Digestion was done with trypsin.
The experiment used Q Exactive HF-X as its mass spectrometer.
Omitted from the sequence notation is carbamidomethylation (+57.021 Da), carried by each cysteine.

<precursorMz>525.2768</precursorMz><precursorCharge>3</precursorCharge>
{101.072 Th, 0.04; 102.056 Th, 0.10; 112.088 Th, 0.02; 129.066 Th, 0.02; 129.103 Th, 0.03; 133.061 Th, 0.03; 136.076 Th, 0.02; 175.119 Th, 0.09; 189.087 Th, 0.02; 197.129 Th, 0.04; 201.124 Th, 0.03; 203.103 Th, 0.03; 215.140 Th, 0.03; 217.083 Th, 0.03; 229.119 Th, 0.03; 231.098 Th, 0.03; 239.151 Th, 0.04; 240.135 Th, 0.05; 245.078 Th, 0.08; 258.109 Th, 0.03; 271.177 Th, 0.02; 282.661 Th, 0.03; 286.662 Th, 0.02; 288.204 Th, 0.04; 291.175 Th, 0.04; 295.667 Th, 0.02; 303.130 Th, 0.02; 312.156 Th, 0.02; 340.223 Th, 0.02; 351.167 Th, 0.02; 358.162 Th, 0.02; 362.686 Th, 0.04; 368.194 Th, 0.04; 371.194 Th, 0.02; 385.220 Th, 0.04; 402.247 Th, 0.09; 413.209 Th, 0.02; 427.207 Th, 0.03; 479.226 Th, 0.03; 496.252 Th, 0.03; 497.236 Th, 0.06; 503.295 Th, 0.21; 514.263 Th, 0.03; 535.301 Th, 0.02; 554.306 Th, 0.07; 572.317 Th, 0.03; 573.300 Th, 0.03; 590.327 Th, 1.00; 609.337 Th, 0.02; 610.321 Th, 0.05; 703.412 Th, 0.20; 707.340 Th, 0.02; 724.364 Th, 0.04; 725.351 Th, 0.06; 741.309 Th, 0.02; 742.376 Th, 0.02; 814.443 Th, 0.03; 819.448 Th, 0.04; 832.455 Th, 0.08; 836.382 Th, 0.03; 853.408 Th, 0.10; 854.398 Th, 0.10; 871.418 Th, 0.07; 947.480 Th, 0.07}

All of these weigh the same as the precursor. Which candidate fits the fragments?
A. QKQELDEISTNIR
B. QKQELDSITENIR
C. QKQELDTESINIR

A, that is, QKQELDEISTNIR.

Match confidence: secure, 99%
Fragment matches: 101.07 -> a1, 102.06 -> Imm-E, 112.09 -> Imm-R-NH3, 175.12 -> y1, 189.09 -> internal ST, 201.12 -> internal IS, 217.08 -> internal DE-CO, 229.12 -> internal LD, 239.15 -> b2-H2O, 240.14 -> b2-NH3, 245.08 -> internal DE, 258.11 -> internal QE, 271.18 -> y2-NH3, 286.66 -> y5-H2O^2, 288.20 -> y2, 295.67 -> y5^2, 303.13 -> internal STN, 358.16 -> internal ELD, 362.69 -> b6-H2O^2, 368.19 -> b3-NH3, 371.19 -> internal QEL, 385.22 -> b3, 402.25 -> y3, 427.21 -> b7-H2O^2, 496.25 -> b4-H2O, 497.24 -> b4-NH3, 503.30 -> y4, 514.26 -> b4, 572.32 -> y5-H2O, 573.30 -> y5-NH3, 590.33 -> y5, 609.34 -> b5-H2O, 610.32 -> b5-NH3, 703.41 -> y6, 724.36 -> b6-H2O, 725.35 -> b6-NH3, 742.38 -> b6, 814.44 -> y7-H2O, 832.46 -> y7, 853.41 -> b7-H2O, 854.40 -> b7-NH3, 871.42 -> b7, 947.48 -> y8